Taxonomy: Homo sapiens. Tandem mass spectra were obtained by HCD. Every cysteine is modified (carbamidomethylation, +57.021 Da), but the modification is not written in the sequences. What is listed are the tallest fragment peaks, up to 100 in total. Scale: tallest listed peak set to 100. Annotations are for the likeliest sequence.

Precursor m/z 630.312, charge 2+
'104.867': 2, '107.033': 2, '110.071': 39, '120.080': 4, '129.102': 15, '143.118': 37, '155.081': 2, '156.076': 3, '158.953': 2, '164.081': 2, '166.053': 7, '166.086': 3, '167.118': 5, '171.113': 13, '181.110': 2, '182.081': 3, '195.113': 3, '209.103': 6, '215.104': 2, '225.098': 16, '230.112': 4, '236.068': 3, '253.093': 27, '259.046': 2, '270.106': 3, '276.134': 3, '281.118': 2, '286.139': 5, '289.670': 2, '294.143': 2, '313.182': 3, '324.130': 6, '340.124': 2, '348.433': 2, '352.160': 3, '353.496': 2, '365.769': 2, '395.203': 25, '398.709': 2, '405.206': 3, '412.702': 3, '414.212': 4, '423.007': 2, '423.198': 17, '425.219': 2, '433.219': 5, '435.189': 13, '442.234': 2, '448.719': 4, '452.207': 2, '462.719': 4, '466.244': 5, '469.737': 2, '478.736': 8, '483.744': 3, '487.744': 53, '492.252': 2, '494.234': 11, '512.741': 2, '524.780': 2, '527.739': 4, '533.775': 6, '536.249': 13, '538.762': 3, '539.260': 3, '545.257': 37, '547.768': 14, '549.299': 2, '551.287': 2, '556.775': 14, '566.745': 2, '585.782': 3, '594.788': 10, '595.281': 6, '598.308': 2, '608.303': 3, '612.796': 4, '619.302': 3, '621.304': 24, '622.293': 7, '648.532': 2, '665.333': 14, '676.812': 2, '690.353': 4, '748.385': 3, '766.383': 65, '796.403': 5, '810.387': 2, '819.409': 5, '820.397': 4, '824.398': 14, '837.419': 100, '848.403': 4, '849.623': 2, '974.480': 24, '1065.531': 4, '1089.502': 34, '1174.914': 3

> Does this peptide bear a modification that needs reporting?
Negative.

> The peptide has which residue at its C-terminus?
F, that is, phenylalanine.

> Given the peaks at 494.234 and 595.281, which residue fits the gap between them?
The gap comes to 101.047. The residue that fits is threonine (T), residue mass 101.048.

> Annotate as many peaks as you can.
166.086 -> y1 +F, 294.143 -> y2 +Q, 551.287 -> y4 +RT, 665.333 -> y5 +N, 766.383 -> y6 +T, 837.419 -> y7 +A, 974.480 -> y8 +H, 487.744 -> y8 2+, 1089.502 -> y9 +D, 545.257 -> y9 2+, 594.788 -> y10 2+ +V, 171.113 -> b2 +AV, 286.139 -> b3 +D, 423.198 -> b4 +H, 494.234 -> b5 +A, 595.281 -> b6 +T, 433.219 -> b8 2+ +NR, 483.744 -> b9 2+ +T, 547.768 -> b10 2+ +Q, 276.134 -> y2-H2O, 819.409 -> y7-H2O, 820.397 -> y7-NH3, 478.736 -> y8-H2O 2+, 536.249 -> y9-H2O 2+, 585.782 -> y10-H2O 2+, 848.403 -> b8-NH3, 538.762 -> b10-H2O 2+, 539.260 -> b10-NH3 2+, 143.118 -> a2, 395.203 -> a4, 621.304 -> p-H2O 2+, 181.110 -> internal HA-CO, 209.103 -> internal HA, 215.104 -> internal VD, 225.098 -> internal DH-CO, 230.112 -> internal TQ, 253.093 -> internal DH, 324.130 -> internal DHA, 352.160 -> internal VDH, 110.071 -> Imm-H, 120.080 -> Imm-F

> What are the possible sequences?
{"AVDHATNRTQF": "firm"}

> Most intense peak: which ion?
For m/z 837.419, the assignment is y7: the last 7 residues (ATNRTQF), charge 1+.

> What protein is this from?
Very long-chain specific acyl-CoA dehydrogenase, mitochondrial (ACADVL, P49748), residues 359 to 369.

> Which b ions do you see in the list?
b2, b3, b4, b5, b6, b8, b9 and b10.